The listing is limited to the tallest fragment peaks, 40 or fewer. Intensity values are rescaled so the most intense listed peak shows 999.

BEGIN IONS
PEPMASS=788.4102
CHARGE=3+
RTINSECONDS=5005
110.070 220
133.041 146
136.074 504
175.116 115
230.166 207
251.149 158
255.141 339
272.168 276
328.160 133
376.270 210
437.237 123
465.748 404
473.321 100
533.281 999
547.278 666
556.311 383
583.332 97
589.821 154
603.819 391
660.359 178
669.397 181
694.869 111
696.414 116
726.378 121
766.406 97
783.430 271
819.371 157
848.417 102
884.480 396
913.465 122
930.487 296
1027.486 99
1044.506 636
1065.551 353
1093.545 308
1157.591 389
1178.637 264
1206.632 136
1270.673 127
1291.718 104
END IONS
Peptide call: (+229.16)-RDVLC(+57.02)GYLLC(+57.02)TNIGNIPR
Assignment confidence: confident
Mods: a TMT 6/10/11-plex tag on the N-terminus, carbamidomethylation on C5 and carbamidomethylation on C10; Calculated mass: 2362.2452 Da; Precursor error: -15.4 ppm; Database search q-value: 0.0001; Source protein: Disintegrin and metalloproteinase domain-containing protein 22 (Adam22, Q9R1V6); Location: 594-611; Taxon: Mus musculus; Residues whose order the peaks leave open: R1-D2, V3-C5, G14-I16
Interpreted peaks: {"immonium C(cam)": 133.041, "immonium Y": 136.074, "y1": 175.116, "intact tag": 230.166, "b2(2+)": 251.149, "y2-NH3": 255.141, "y2": 272.168, "b5(2+)": 437.237, "b6(2+)": 465.748, "b7(2+)": 547.278, "y5": 556.311, "b3-NH3": 583.332, "b8(2+)": 603.819, "b9(2+)": 660.359, "y6": 669.397, "b4-NH3": 696.414, "y7-NH3": 766.406, "y7": 783.430, "y8": 884.480, "b6-NH3": 913.465, "b6": 930.487, "y9-NH3": 1027.486, "y9": 1044.506, "a7": 1065.551, "b7": 1093.545, "y10": 1157.591, "a8": 1178.637, "b8": 1206.632, "y11": 1270.673}

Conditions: Material from Mus musculus was analysed. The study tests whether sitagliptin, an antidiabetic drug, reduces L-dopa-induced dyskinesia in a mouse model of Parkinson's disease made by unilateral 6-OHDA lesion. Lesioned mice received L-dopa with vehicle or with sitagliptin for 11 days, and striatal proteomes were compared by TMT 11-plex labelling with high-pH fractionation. Enzyme used for proteolysis: trypsin. Instrument and fragmentation method: Orbitrap Exploris 240, HCD.